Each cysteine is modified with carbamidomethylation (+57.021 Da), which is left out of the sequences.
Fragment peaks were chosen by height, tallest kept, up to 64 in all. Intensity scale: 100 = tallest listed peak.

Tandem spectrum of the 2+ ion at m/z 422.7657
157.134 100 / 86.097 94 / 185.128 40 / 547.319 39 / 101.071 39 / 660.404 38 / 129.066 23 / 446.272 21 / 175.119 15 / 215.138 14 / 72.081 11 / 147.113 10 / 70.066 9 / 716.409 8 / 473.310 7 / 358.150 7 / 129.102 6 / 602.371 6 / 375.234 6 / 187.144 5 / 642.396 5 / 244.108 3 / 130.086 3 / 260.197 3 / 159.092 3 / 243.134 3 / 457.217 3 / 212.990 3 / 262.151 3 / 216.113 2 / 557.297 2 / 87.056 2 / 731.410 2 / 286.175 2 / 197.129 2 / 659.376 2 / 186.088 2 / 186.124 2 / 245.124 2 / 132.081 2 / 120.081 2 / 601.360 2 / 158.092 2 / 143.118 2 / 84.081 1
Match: AILTAISR [about even, 50%]; else ALLTALSR [about even, 50%]
Mass alone cannot separate the I and L versions.
Annotation, taking the likeliest candidate:
immonium L/I	86.10
a2	157.13
y1-NH3	158.09
y1	175.12
b2	185.13
int(LT-CO)	187.14
int(LT-H2O)	197.13
int(LT)	215.14
y2-NH3	245.12
y2	262.15
int(LTA)	286.18
y3	375.23
y4	446.27
y5	547.32
y6-H2O	642.40
y6	660.40

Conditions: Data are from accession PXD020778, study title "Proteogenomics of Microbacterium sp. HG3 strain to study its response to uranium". The sample material stems from Microbacterium sp. Sample details: strain: HG3. Digested with trypsin. For these measurements the instrument was Q Exactive HF.